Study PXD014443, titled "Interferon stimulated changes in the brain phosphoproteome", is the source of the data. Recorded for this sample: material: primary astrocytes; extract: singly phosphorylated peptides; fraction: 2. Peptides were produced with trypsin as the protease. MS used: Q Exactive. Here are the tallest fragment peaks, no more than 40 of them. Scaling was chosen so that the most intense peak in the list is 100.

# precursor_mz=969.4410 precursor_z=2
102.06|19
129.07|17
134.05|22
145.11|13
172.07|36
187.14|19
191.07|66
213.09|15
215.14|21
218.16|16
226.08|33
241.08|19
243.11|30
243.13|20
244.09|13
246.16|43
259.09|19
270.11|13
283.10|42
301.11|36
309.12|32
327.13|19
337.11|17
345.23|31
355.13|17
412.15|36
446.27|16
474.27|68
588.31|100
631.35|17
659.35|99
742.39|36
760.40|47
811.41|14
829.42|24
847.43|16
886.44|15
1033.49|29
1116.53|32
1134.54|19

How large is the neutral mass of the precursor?
That works out to 1936.867 Da: (m/z − 1.00728) × 2.

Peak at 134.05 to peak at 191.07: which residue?
The distance between the peaks is 57.02, which fits the residue mass of glycine (G), 57.02.

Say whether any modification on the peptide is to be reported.
Yes, namely an iTRAQ 4-plex tag on the N-terminus.

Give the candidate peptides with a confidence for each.
(itraq4)-TVENATSGETLEENGAGD 99%

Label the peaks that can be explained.
y1 = 134.05 | y2 = 191.07 | b1 = 246.16 | b2 = 345.23 | b3 = 474.27 | b4 = 588.31 | b5 = 659.35 | b6 = 760.40 | b7 = 847.43 | b9 = 1033.49 | b10 = 1134.54 | y3-H2O = 244.09 | y4-H2O = 301.11 | b6-H2O = 742.39 | b7-H2O = 829.42 | b8-H2O = 886.44 | b10-H2O = 1116.53 | a1 = 218.16 | a3 = 446.27 | a5 = 631.35 | int GA = 129.07 | int NG = 172.07 | int TL-CO = 187.14 | int TL = 215.14 | int EE-H2O = 241.08 | int NGA = 243.11 | int LE = 243.13 | int EE = 259.09 | E immonium = 102.06 | tag ion = 145.11

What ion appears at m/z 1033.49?
The peak at m/z 1033.49 comes from b9, that is, the first 9 residues (TVENATSGE), charge 1+.

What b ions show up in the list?
b1, b2, b3, b4, b5, b6, b7, b9 and b10.